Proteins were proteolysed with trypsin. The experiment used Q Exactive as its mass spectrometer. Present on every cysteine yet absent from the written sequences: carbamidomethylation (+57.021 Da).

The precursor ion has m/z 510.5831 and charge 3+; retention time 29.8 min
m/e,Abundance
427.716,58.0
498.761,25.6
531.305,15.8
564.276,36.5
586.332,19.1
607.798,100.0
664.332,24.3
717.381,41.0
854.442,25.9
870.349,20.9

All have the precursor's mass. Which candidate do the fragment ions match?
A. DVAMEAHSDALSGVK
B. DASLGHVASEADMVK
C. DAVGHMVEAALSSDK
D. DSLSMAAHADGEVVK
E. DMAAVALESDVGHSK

DSLSMAAHADGEVVK, option D.

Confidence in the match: 99%
Peak annotations:
y8^2: 427.716
y10^2: 498.761
y5: 531.305
y11^2: 564.276
y12^2: 607.798
y13^2: 664.332
y7: 717.381
y8: 854.442